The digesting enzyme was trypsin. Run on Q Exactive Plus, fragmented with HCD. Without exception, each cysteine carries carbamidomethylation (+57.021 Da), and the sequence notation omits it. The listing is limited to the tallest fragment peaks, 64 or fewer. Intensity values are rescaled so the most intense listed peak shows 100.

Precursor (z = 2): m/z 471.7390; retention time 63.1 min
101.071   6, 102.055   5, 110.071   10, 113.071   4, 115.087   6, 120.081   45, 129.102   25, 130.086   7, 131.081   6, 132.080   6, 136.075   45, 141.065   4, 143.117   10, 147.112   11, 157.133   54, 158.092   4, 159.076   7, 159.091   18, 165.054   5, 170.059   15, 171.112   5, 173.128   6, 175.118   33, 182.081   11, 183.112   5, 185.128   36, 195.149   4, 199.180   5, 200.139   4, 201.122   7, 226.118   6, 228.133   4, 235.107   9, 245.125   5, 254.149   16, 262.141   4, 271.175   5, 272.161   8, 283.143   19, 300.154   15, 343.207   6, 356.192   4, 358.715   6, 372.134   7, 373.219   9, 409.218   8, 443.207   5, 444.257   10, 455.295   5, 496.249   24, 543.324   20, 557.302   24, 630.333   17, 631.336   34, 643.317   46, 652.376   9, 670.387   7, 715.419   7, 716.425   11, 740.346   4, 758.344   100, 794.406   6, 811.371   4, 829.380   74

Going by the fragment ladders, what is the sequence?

The precursor ion (m/z 471.7390, charge 2+) has a neutral mass of 941.463 Da.

From the C-terminus, the y series, with water plus one proton (19.018) as its origin:
y1 175.118: +156.100 = R
y3 409.218: +234.100 = a gap that may be A + Y, or F + S, or H + P (this step gives no order)
y4 496.249: +87.031 = S
y5 643.317: +147.068 = F
y6 758.344: +115.027 = D
y7 829.380: +71.036 = A
Going from the last y ion to the whole peptide (MH+): 113.09 = L/I

In the b series, reading runs from the N-terminus and begins at a proton (1.007):
b2 185.128: +184.121 = a gap that may be A + L/I (this step gives no order)
b3 300.154: +115.026 = D

So far the sequence reads LADFS[gap 234.100]R, with masses in place of the unread parts. L stands for leucine or isoleucine, which have the same mass.

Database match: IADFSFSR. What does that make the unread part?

The gap of 234.100 is FS, calculated 234.100.
The whole peptide comes to 941.461 Da, against 941.463 measured.

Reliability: 0.99
Fragment ions: 120.08 Imm-F, 157.13 a2+, 158.09 y1-NH3+, 175.12 y1+, 185.13 b2+, 235.11 int(FS), 245.13 y2-NH3+, 272.16 a3+, 300.15 b3+, 409.22 y3+, 496.25 y4+, 643.32 y5+, 758.34 y6+, 811.37 y7-H2O+, 829.38 y7+